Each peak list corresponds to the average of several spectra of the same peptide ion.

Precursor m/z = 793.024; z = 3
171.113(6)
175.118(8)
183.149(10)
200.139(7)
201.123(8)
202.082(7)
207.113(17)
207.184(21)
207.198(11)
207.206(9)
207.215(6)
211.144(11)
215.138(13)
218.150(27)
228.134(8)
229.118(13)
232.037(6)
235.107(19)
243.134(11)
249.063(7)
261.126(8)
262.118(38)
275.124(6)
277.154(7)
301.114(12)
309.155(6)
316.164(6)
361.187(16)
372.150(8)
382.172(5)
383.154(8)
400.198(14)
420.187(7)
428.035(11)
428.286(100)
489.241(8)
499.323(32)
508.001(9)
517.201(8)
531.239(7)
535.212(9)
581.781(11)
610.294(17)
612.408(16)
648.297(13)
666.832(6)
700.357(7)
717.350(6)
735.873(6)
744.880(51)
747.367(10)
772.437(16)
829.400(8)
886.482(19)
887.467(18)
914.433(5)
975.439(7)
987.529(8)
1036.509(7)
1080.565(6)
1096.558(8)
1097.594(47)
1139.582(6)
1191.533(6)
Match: YAGQDIVSNAS[+79.9663]CTTNC[+57.0215]LAPLAK, probability 45%; YAGQDIVSNASCT[+79.9663]TNC[+57.0215]LAPLAK, probability 35%; YAGQDIVS[+79.9663]NASCTTNC[+57.0215]LAPLAK, probability 15%
Source protein: Glyceraldehyde-3-phosphate dehydrogenase A (gapA, P0A9B2)
Species: Escherichia coli
Marked peaks under the best match: 200.139 (y2-H2O); 201.123 (y2-NH3); 207.113 (a2); 218.150 (y2); 235.107 (b2); 301.114 (int. GQD); 372.150 (int. AGQD); 420.187 (b4); 428.286 (y4); 499.323 (y5); 517.201 (b5-H2O); 535.212 (b5); 612.408 (y6); 648.297 (b6); 747.367 (b7); 772.437 (y7); 886.482 (y8); 987.529 (y9)

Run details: In terms of species, the sample is from Escherichia coli. The data were collected using HCD fragmentation.